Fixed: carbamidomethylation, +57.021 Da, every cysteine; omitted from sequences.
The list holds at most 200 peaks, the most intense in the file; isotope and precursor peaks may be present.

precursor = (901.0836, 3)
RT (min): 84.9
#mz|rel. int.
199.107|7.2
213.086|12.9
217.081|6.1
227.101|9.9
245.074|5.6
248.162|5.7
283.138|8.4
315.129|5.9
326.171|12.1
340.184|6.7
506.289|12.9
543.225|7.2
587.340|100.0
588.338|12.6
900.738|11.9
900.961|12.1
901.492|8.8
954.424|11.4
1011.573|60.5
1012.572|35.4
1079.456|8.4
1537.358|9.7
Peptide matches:
1. TANAEANPNAMETDEMPDLVPEITK	60%
Assigned peaks: 248.162 -> y2+ +TK; 587.340 -> y5+ +PEI; 1011.573 -> y9+; 506.289 -> y9++; 954.424 -> b10+; 199.107 -> internal PE-CO; 213.086 -> internal PD; 217.081 -> internal TD; 227.101 -> internal PE; 245.074 -> internal DE; 283.138 -> internal ANP; 315.129 -> internal NAE; 326.171 -> internal PDL; 340.184 -> internal PEI; 543.225 -> internal PNAME; 588.338 -> y5+ 13C; 1012.572 -> y9+ 13C

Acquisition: The material is from Phaeocystis antarctica. The study examines how the Antarctic haptophyte Phaeocystis antarctica responds to a matrix of iron and vitamin B12 conditions, testing whether it requires B12. Cultures were analysed by label-free shotgun proteomics with proteogenomics, which detected a B12-independent methionine synthase fusion protein (MetE-fusion). For digestion, trypsin was used. The instrument in this experiment was Q Exactive.